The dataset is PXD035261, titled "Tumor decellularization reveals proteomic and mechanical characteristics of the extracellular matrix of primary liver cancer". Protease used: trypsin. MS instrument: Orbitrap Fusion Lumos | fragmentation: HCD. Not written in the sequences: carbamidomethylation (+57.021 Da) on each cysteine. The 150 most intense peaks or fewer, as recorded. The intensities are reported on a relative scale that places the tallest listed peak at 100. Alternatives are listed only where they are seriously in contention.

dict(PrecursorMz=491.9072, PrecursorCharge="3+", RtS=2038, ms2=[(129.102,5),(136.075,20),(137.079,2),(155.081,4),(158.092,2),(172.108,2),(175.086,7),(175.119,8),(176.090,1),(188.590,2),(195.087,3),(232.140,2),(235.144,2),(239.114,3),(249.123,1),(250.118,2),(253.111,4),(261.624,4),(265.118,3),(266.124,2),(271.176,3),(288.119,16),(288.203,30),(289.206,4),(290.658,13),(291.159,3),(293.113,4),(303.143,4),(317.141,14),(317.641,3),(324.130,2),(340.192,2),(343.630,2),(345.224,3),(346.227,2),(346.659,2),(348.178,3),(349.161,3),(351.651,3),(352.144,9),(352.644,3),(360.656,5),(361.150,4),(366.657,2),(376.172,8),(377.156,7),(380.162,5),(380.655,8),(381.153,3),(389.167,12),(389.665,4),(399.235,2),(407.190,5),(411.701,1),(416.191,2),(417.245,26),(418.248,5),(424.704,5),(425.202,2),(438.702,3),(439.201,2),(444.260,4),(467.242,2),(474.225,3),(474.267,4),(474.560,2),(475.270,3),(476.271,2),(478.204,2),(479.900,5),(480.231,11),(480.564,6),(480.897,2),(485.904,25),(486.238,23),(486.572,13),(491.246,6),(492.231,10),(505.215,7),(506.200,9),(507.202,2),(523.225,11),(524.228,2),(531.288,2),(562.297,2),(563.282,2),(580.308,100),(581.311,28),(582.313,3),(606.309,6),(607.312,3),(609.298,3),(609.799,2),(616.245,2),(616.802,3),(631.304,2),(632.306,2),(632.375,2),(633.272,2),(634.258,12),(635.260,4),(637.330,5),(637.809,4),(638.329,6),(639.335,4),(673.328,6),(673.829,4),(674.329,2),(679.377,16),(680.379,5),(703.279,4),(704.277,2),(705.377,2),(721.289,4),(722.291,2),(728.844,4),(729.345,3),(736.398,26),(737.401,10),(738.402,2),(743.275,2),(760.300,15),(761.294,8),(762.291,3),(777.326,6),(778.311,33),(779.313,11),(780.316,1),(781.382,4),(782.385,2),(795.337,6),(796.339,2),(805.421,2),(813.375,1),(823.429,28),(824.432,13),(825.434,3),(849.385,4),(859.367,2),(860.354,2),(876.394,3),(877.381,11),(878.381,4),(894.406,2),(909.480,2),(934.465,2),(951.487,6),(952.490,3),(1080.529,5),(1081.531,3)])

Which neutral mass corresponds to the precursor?
Multiplying (m/z − 1.00728) by 3 gives a neutral mass of 1472.700 Da.

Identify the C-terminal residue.
Arginine, i.e. R.

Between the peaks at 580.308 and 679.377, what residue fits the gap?
The step is 99.069; valine (V) has residue mass 99.068 and matches it.

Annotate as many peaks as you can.
y4 at 580.31, b8-NH3 at 778.31, y2 at 288.20, y4 13C at 581.31, y7 at 823.43, y6 at 736.40, y3 at 417.25, parent-H2O 3+ at 485.90, parent-H2O 3+ 13C at 486.24, immonium Y at 136.08, y5 at 679.38, b6-H2O 2+ at 317.14, parent-H2O 3+ 13C2 at 486.57, y7 13C at 824.43, y4 2+ at 290.66, b8-H2O 2+ at 389.17, b6-NH3 at 634.26, b8-NH3 13C at 779.31, b5 at 523.23, b9-NH3 at 877.38, y6 13C at 737.40, b5-NH3 at 506.20, y1 at 175.12, b4-H2O at 376.17, b5-H2O at 505.22, b4-NH3 at 377.16, b8 at 795.34, b8-H2O at 777.33, y12 2+ at 673.33, y8 at 951.49, b7-H2O 2+ at 360.66, int. SGVY at 407.19, y9 at 1080.53, y5 13C at 680.38, y3 13C at 418.25, b7-NH3 2+ at 361.15, y11 2+ at 637.81, b5-H2O 2+ at 253.11, y12 2+ 13C at 673.83, int. YE at 293.11, b8-H2O 2+ 13C at 389.67, b7-NH3 at 721.29, b6-NH3 13C at 635.26, y2 13C at 289.21, b9-NH3 13C at 878.38, y4 13C2 at 582.31, b6-H2O 2+ 13C at 317.64, y8 13C at 952.49, y9 13C at 1081.53, y10 2+ at 609.30, b9-H2O at 876.39, b3-H2O at 239.11, y2-NH3 at 271.18, int. YE-CO at 265.12, int. GH at 195.09, b9-H2O 2+ at 438.70, y4 2+ 13C at 291.16, y7 13C2 at 825.43, b8 13C at 796.34, y3-H2O at 399.24, y8-NH3 at 934.47, b9 at 894.41, a2 at 172.11, y5 2+ at 340.19, b5 13C at 524.23, y1-NH3 at 158.09, y10 2+ 13C at 609.80, immonium Y 13C at 137.08, b6-H2O at 633.27, y4-NH3 at 563.28, b9-H2O 2+ 13C at 439.20, b4-H2O 2+ at 188.59, y6 13C2 at 738.40, y8-H2O 2+ at 467.24, y12 2+ 13C2 at 674.33, y7-H2O at 805.42, y4-H2O at 562.30, b7-NH3 13C at 722.29, int. AGH at 266.12, int. GHE at 324.13, b5-NH3 13C at 507.20, b8-NH3 13C2 at 780.32

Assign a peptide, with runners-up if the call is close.
QAGHEQSGVYELR - confident, 99%